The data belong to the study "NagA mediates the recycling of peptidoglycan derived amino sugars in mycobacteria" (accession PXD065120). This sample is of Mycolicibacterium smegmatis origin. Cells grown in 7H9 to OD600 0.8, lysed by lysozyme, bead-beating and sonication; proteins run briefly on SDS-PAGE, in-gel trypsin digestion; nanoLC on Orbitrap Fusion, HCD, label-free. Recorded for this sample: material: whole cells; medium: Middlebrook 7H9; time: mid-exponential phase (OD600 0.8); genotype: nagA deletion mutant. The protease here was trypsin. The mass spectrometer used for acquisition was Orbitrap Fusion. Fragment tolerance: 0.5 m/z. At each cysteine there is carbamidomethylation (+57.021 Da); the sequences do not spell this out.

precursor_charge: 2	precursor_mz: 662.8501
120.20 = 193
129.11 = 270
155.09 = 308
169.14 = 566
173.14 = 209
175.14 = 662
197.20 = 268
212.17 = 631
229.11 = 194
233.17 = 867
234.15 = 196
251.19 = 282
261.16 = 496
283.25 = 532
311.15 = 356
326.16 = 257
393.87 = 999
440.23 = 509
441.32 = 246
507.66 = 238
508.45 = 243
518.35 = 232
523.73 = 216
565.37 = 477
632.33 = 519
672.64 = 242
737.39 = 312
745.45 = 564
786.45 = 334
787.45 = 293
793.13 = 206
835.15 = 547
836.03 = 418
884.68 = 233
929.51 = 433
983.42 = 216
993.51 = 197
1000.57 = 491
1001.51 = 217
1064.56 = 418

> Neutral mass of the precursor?
1323.686 Da, calculated as (m/z − 1.00728) × 2.

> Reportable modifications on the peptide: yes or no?
Yes, namely oxidation on M5.

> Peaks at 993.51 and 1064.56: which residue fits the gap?
With a residue mass of 71.04, alanine (A) matches the gap of 71.05.

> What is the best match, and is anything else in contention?
LFATM(ox)LNTLER (99%)

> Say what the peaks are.
120.20 imm F, 175.14 y1, 233.17 a2, 261.16 b2, 518.35 y4, 632.33 y5, 745.45 y6, 993.51 y8, 1064.56 y9

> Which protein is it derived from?
Acetyl-CoA acetyltransferase (MSMEG_6008, A0R4Z5), residues 347 to 357.

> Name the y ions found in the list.
y1, y4, y5, y6, y8 and y9.

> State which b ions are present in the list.
b2.

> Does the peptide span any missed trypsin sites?
Zero.